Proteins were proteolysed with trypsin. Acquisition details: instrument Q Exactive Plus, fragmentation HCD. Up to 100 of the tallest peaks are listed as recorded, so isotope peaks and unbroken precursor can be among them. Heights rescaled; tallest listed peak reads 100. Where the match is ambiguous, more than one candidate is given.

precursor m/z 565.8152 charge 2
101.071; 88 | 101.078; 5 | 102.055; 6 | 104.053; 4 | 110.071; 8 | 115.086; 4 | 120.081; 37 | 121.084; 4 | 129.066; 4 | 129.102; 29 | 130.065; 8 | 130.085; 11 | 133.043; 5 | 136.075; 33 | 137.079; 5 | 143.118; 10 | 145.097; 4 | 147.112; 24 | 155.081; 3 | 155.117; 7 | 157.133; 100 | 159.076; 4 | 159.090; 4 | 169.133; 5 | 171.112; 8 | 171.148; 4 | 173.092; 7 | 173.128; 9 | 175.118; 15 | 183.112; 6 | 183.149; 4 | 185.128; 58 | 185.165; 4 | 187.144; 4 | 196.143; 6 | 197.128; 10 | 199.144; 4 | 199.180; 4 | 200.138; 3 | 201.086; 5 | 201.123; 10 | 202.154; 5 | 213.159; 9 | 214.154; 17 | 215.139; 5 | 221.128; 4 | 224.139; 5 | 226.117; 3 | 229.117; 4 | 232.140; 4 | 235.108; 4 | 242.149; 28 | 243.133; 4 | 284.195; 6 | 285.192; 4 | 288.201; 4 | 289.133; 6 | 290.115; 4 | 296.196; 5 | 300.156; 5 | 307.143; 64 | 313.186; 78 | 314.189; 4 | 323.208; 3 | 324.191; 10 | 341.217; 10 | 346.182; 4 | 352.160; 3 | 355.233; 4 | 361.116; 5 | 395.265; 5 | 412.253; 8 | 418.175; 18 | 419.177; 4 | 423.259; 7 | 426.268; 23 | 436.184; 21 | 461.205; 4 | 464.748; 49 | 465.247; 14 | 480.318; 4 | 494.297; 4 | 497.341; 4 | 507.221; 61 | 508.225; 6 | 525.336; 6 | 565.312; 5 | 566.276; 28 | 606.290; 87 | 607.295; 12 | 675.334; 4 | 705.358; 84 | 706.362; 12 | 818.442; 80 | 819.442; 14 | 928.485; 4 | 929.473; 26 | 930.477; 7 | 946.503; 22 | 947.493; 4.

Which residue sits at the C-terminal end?
Lysine (K).

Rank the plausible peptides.
ALQLVVAEC[Carbamidomethyl]K, very strong, 99%

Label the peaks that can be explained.
101.071 = immonium Q; 102.055 = immonium E; 129.102 = y1-H2O; 130.085 = y1-NH3; 133.043 = immonium C(cam); 143.118 = internal VA-CO; 147.112 = y1; 157.133 = a2; 171.112 = internal VA; 171.148 = internal VV-CO; 173.092 = internal AE-CO; 185.128 = b2; 185.165 = internal LV-CO; 199.144 = internal VV; 201.086 = internal AE; 213.159 = internal LV; 214.154 = internal LQ-CO; 242.149 = internal LQ; 285.192 = a3; 289.133 = y2-H2O; 290.115 = y2-NH3; 300.156 = internal VAE; 307.143 = y2; 313.186 = b3; 314.189 = b3 iso1; 341.217 = internal QLV; 355.233 = internal LQL; 361.116 = internal AEC[Carbamidomethyl]; 418.175 = y3-H2O; 419.177 = y3-H2O iso1; 426.268 = b4; 436.184 = y3; 464.748 = y8-H2O++; 465.247 = y8-H2O++ iso1; 497.341 = a5; 507.221 = y4; 508.225 = y4 iso1; 525.336 = b5; 606.290 = y5; 607.295 = y5 iso1; 705.358 = y6; 706.362 = y6 iso1; 818.442 = y7; 819.442 = y7 iso1; 928.485 = y8-H2O; 929.473 = y8-NH3; 930.477 = y8-NH3 iso1; 946.503 = y8

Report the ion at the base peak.
What appears at m/z 157.133 is a2, namely the first 2 residues (AL), charge 1+, minus CO.

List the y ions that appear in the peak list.
y1, y2, y3, y4, y5, y6, y7 and y8.

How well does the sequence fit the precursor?
The calculated m/z is 565.8155, so the error is -0.6 ppm.

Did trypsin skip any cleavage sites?
The peptide contains none.